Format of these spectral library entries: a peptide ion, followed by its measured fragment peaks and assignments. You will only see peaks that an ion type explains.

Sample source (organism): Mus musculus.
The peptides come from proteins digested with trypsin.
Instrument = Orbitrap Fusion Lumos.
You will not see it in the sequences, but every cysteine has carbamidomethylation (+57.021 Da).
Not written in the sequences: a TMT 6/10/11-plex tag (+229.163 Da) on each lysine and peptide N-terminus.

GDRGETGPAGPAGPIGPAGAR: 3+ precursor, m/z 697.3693
141.10 8 internal PA-CO
155.08 20 internal GP
158.09 8 y1-NH3
169.10 11 internal PA
175.12 27 y1
226.12 22 internal GPA
230.17 46 whole tag
283.14 8 internal GPAG
286.15 7 y3-NH3
369.72 7 y8(2+)
372.69 10 b5(2+)
402.22 13 b2
454.24 11 y5-NH3
471.27 27 y5
493.28 9 internal PAGPIG
500.26 28 b8(2+)
511.26 18 y6-NH3
528.29 65 y6
598.31 9 b4-NH3
641.37 25 y7
725.37 13 b14(2+)
727.36 13 b5-NH3
738.43 57 y8
744.38 8 b5
795.45 75 y9
844.94 16 y19(2+)
866.48 42 y10
885.43 35 b7-NH3
902.45 31 b7
963.54 44 y11
1020.56 43 y12
1042.55 58 a9
1053.52 8 b9-NH3
1070.54 33 b9
1091.60 21 y13
1099.57 24 a10
1110.54 10 b10-NH3
1127.56 100 b10
1188.65 7 y14
1224.62 33 b11
1245.67 12 y15
1267.66 35 a12
1295.65 42 b12
1352.67 78 b13
1534.82 8 a15
1562.81 15 b15
1619.83 16 b16
Estimated confidence: 99%

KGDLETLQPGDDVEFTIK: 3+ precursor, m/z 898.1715
101.07 8 imm(Q)
230.17 56 whole tag
270.11 14 internal PGD
288.08 6 internal GDD
376.28 69 y1
385.13 42 internal PGDD
484.20 9 internal PGDDV
489.36 42 y2
587.43 14 b1
590.41 41 y3
613.25 11 internal PGDDVE
663.40 6 b8-H2O(2+)
675.36 6 y10(2+)
737.48 29 y4
759.48 100 b3
848.50 7 y5-H2O
855.95 6 b12-NH3(2+)
866.52 33 y5
872.56 11 b4
965.59 11 y6
973.61 30 a5
1001.60 75 b5
1074.66 32 a6
1080.61 9 y7
1084.64 38 b6-H2O
1102.65 97 b6
1187.74 31 a7
1197.72 17 b7-H2O
1215.74 56 b7
1315.80 25 a8
1331.71 8 y10-H2O
1343.79 64 b8
1349.71 49 y10
1727.92 7 b12
Estimated confidence: 99%